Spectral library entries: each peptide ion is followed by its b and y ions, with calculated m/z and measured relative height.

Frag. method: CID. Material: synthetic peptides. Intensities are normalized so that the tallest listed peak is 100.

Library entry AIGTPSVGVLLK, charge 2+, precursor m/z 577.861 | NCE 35
812.524 | 100 = y8,
970.593 | 57 = y10,
343.198 | 31 = b4,
185.128 | 7 = b2,
406.766 | 6 = y8++,
529.371 | 4 = y5,
373.281 | 3 = y3,
913.572 | 3 = y9,
485.800 | 3 = y10++,
782.441 | 2 = b9,
242.150 | 2 = b3,
457.289 | 2 = y9++,
542.342 | 2 = y11++,
1008.609 | 1 = b11,
626.351 | 1 = b7,
715.471 | 1 = y7,
628.439 | 1 = y6,
895.525 | 1 = b10,
260.197 | 1 = y2,
472.349 | 1 = y4,
527.282 | 1 = b6,
683.372 | 1 = b8,
440.250 | 1 = b5,
314.723 | 1 = y6++

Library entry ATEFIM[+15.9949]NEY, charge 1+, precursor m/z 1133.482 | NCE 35
952.408 | 100 = b8,
572.202 | 22 = y4,
709.323 | 16 = b6,
823.365 | 14 = b7,
832.355 | 11 = y6,
685.286 | 10 = y5,
961.397 | 7 = y7,
562.287 | 6 = b5,
449.203 | 2 = b4,
425.167 | 1 = y3,
1062.445 | 1 = y8

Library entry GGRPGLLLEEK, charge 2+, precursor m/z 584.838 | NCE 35
893.520 | 100 = b9,
1022.563 | 40 = b10,
764.478 | 34 = b8,
898.524 | 27 = y8,
276.155 | 26 = y2,
651.394 | 20 = b7,
271.151 | 11 = b3,
538.310 | 10 = b6,
518.282 | 10 = y4,
631.366 | 7 = y5,
511.785 | 7 = b10++,
405.198 | 6 = y3,
447.264 | 5 = b9++,
382.742 | 3 = b8++,
449.766 | 2 = y8++,
527.816 | 2 = y9++,
326.200 | 1 = b7++,
556.327 | 1 = y10++,
801.472 | 1 = y7,
368.204 | 1 = b4,
425.226 | 1 = b5,
744.450 | 1 = y6,
213.116 | 1 = b5++,
401.239 | 1 = y7++,
316.187 | 1 = y5++,
1054.625 | 1 = y9

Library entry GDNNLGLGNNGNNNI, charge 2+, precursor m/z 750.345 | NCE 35
741.353 | 100 = b8,
684.331 | 90 = b7,
816.359 | 90 = y8,
986.465 | 86 = y10,
514.226 | 50 = b5,
969.438 | 22 = b10,
929.444 | 17 = y9,
1099.549 | 15 = y11,
855.396 | 15 = b9,
645.295 | 14 = y6,
571.247 | 11 = b6,
1254.546 | 8 = b13,
401.142 | 8 = b4,
531.252 | 7 = y5,
1140.503 | 7 = b12,
474.231 | 5 = y4,
1213.592 | 4 = y12,
759.338 | 3 = y7,
360.188 | 3 = y3,
246.145 | 2 = y2,
287.099 | 1 = b3,
1026.460 | 1 = b11

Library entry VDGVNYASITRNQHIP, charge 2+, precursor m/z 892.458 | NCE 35
834.926 | 100 = b15++,
778.384 | 60 = b14++,
764.416 | 15 = y6,
785.410 | 14 = y14++,
865.464 | 8 = y7,
1418.702 | 3 = b13,
842.924 | 3 = y15++,
806.368 | 2 = b8,
719.336 | 2 = b7,
1065.580 | 2 = y9,
1290.644 | 2 = b12,
1555.761 | 1 = b14,
978.548 | 1 = y8,
1413.723 | 1 = y12,
494.272 | 1 = y4,
1176.601 | 1 = b11,
650.344 | 1 = y11++,
648.299 | 1 = b6,
608.315 | 1 = y5,
709.855 | 1 = b13++,
1299.680 | 1 = y11,
1136.617 | 1 = y10,
588.804 | 1 = b11++,
371.193 | 1 = b4,
1020.500 | 1 = b10,
485.235 | 1 = b5,
366.214 | 1 = y3,
919.452 | 1 = b9,
1668.845 | 1 = b15

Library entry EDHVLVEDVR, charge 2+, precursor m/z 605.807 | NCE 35
274.187 | 100 = y2,
730.409 | 75 = y6,
937.426 | 55 = b8,
483.772 | 42 = y8++,
617.325 | 32 = y5,
518.257 | 23 = y4,
518.751 | 23 = b9++,
829.478 | 22 = y7,
693.357 | 19 = b6,
481.204 | 19 = b4,
382.136 | 13 = b3,
594.288 | 9 = b5,
541.285 | 8 = y9++,
389.214 | 6 = y3,
822.399 | 4 = b7,
1036.495 | 2 = b9,
175.119 | 2 = y1,
966.537 | 1 = y8,
347.182 | 1 = b6++,
245.077 | 1 = b2,
469.217 | 1 = b8++,
415.243 | 1 = y7++,
1081.564 | 1 = y9,
411.703 | 1 = b7++,
309.166 | 1 = y5++,
297.648 | 1 = b5++

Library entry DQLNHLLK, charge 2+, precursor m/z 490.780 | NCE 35
471.220 | 100 = b4,
737.467 | 94 = y6,
433.266 | 89 = y7++,
244.093 | 73 = b2,
624.383 | 62 = y5,
834.447 | 53 = b7,
721.363 | 44 = b6,
260.197 | 32 = y2,
147.113 | 24 = y1,
357.177 | 23 = b3,
510.340 | 22 = y4,
373.281 | 20 = y3,
417.727 | 19 = b7++,
608.279 | 16 = b5,
369.237 | 15 = y6++,
361.185 | 10 = b6++,
312.695 | 4 = y5++,
865.525 | 2 = y7

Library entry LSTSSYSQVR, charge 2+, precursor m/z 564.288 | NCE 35
652.341 | 100 = y5,
739.373 | 90 = y6,
927.453 | 87 = y8,
464.230 | 87 = y8++,
489.278 | 84 = y4,
826.405 | 72 = y7,
274.187 | 29 = y2,
402.246 | 23 = y3,
201.123 | 19 = b2,
476.235 | 18 = b5,
1014.485 | 17 = y9,
953.457 | 16 = b9,
507.746 | 16 = y9++,
639.298 | 15 = b6,
854.389 | 13 = b8,
175.119 | 9 = y1,
389.203 | 8 = b4,
726.330 | 4 = b7,
302.171 | 4 = b3,
370.190 | 3 = y6++,
413.706 | 2 = y7++

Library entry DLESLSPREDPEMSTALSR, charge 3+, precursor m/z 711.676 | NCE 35
788.375 | 100 = y14++,
888.433 | 56 = y16++,
744.859 | 46 = y13++,
952.955 | 26 = y17++,
684.818 | 18 = b12++,
496.247 | 17 = y9++,
844.917 | 15 = y15++,
558.277 | 13 = b5,
645.309 | 11 = b6,
634.352 | 11 = y6,
446.272 | 9 = y4,
879.896 | 8 = b16++,
358.161 | 8 = b3,
750.338 | 7 = b13++,
936.438 | 6 = b17++,
765.392 | 6 = y7,
547.320 | 6 = y5,
618.282 | 6 = y11++,
1142.532 | 5 = b10,
696.333 | 5 = y12++,
445.193 | 5 = b4,
375.235 | 5 = y3,
571.770 | 4 = b10++,
991.488 | 4 = y9,
229.118 | 4 = b2,
979.954 | 4 = b18++,
793.854 | 3 = b14++,
894.435 | 3 = y8,
553.761 | 3 = y10++,
514.256 | 2 = b9++,
383.200 | 2 = y7++,
317.680 | 1 = y6++,
1009.497 | 1 = y18++,
262.151 | 1 = y2,
1027.505 | 1 = b9,
742.362 | 1 = b7,
898.463 | 1 = b8,
1106.515 | 1 = y10,
1239.585 | 1 = b11,
1499.668 | 1 = b13,
1368.628 | 1 = b12

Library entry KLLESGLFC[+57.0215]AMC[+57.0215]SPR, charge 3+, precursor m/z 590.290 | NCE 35
519.234 | 100 = y4,
650.275 | 74 = y5,
524.778 | 67 = b9++,
721.312 | 62 = y6,
625.817 | 61 = b11++,
705.833 | 58 = b12++,
359.204 | 53 = y3,
514.709 | 52 = y8++,
560.297 | 50 = b10++,
571.251 | 45 = y9++,
571.345 | 45 = b5,
741.451 | 39 = b7,
749.349 | 34 = b13++,
444.763 | 28 = b8++,
888.519 | 25 = b8,
881.343 | 24 = y7,
484.313 | 21 = b4,
325.641 | 16 = y5++,
272.172 | 16 = y2,
361.160 | 15 = y6++,
1119.587 | 15 = b10,
1048.550 | 9 = b9,
643.278 | 9 = y11++,
260.121 | 9 = y4++,
820.883 | 9 = y14++,
797.875 | 8 = b14++,
355.270 | 7 = b3,
628.366 | 6 = b6,
764.341 | 6 = y13++,
175.119 | 4 = y1,
242.186 | 4 = b2,
242.660 | 4 = b4++,
599.762 | 4 = y10++,
1250.627 | 3 = b11,
371.229 | 3 = b7++,
314.687 | 2 = b6++,
1028.411 | 2 = y8,
286.176 | 1 = b5++,
178.139 | 1 = b3++,
180.106 | 1 = y3++,
1141.495 | 1 = y9

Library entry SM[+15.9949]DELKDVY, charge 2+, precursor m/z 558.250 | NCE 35
934.419 | 100 = b8,
467.713 | 29 = b8++,
182.081 | 27 = y1,
881.425 | 16 = y7,
835.350 | 14 = b7,
592.228 | 8 = b5,
524.271 | 8 = y4,
418.179 | 8 = b7++,
637.356 | 7 = y5,
235.075 | 5 = b2,
479.144 | 5 = b4,
720.323 | 4 = b6,
766.398 | 3 = y6,
350.102 | 2 = b3,
281.150 | 2 = y2,
514.734 | 1 = y8++,
396.177 | 1 = y3,
360.665 | 1 = b6++,
441.216 | 1 = y7++,
319.181 | 1 = y5++,
1028.460 | 1 = y8

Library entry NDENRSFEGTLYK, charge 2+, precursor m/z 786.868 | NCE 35
672.333 | 100 = y11++,
1263.560 | 50 = b11,
992.407 | 39 = b8,
607.812 | 37 = y10++,
581.329 | 29 = y5,
1426.623 | 28 = b12,
310.176 | 21 = y2,
1150.476 | 19 = b10,
863.364 | 10 = b7,
944.472 | 10 = y8,
423.260 | 7 = y3,
710.372 | 7 = y6,
629.264 | 7 = b5,
1049.428 | 7 = b9,
575.742 | 6 = b10++,
729.847 | 6 = y12++,
857.440 | 5 = y7,
716.296 | 4 = b6,
632.284 | 3 = b11++,
524.308 | 3 = y4,
525.218 | 2 = b9++,
713.815 | 2 = b12++,
1214.616 | 2 = y10,
359.120 | 1 = b3,
1100.573 | 1 = y9,
496.707 | 1 = b8++,
473.163 | 1 = b4,
230.077 | 1 = b2,
1343.659 | 1 = y11,
432.186 | 1 = b7++,
429.224 | 1 = y7++,
1458.686 | 1 = y12

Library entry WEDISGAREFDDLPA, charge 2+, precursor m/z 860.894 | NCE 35
1534.681 | 100 = b13,
1534.702 | 100 = y14,
767.844 | 25 = b13++,
767.855 | 25 = y14++,
711.302 | 16 = b12++,
816.370 | 12 = b14++,
759.331 | 9 = b7,
1177.548 | 9 = y11,
1421.597 | 9 = b12,
1090.516 | 6 = y10,
1191.543 | 6 = b10,
1306.570 | 5 = b11,
1405.659 | 4 = y13,
962.458 | 4 = y8,
915.432 | 3 = b8,
431.156 | 3 = b3,
1044.474 | 3 = b9,
703.333 | 3 = y13++,
300.192 | 2 = y3,
1290.632 | 2 = y12,
653.789 | 2 = b11++,
544.240 | 2 = b4,
688.294 | 2 = b6,
316.129 | 1 = b2,
631.272 | 1 = b5,
645.820 | 1 = y12++,
1033.495 | 1 = y9,
806.357 | 1 = y7,
589.278 | 1 = y11++,
677.314 | 1 = y6,
530.246 | 1 = y5,
415.219 | 1 = y4,
517.251 | 1 = y9++,
596.275 | 1 = b10++,
458.220 | 1 = b8++

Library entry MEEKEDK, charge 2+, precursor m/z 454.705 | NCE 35
648.320 | 100 = y5,
262.140 | 58 = y2,
647.271 | 57 = b5,
261.090 | 29 = b2,
777.362 | 25 = y6,
762.297 | 22 = b6,
519.277 | 16 = y4,
390.133 | 14 = b3,
147.113 | 13 = y1,
518.228 | 12 = b4,
391.182 | 8 = y3,
389.185 | 2 = y6++,
260.142 | 1 = y4++